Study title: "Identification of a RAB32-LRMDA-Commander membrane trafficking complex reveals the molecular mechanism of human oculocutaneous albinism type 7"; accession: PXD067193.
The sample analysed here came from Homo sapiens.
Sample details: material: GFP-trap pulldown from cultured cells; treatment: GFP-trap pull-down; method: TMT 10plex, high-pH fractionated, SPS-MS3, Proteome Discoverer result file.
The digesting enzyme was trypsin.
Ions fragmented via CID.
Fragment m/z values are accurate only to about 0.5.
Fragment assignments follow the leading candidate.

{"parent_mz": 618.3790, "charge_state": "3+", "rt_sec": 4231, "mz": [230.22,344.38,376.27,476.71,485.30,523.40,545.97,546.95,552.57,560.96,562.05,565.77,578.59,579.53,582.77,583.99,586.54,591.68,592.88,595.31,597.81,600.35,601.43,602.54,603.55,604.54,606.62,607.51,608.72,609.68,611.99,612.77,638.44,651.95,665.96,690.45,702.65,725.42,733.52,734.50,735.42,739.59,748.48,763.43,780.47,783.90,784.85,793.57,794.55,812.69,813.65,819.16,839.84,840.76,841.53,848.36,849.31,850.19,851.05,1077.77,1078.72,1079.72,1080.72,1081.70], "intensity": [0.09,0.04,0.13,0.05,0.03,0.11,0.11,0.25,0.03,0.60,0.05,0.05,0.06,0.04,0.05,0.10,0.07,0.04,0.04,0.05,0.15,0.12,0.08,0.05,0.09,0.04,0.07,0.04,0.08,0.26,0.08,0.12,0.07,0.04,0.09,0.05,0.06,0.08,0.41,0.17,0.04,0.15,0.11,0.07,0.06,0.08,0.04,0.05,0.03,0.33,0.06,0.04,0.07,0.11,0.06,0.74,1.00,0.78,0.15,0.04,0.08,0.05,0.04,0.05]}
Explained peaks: 376.27 y1, 523.40 y2, 733.52 y4, 545.97 y5^2, 638.44 y7^2, 702.65 y8^2, 783.90 y9^2, 763.43 b5, 560.96 b6^2, 609.68 b7^2, 665.96 b8^2, 739.59 b9^2, 600.35 b7-18^2, 612.77 precursor-18^3, 734.50 y4 13C
Sequence: (+229.16)-GYQGQK(+229.16)PLFK(+229.16) - high, 99%
Calculated mass: 1852.1179 Da | Error: -1.5 ppm | Explained intensity: 31% | Cleavages seen: 8 of 9 | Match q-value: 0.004 | From protein: ATP-binding cassette sub-family F member 1 (ABCF1, Q8NE71) | Species: Homo sapiens | Peptide ends: one end was not made by the enzyme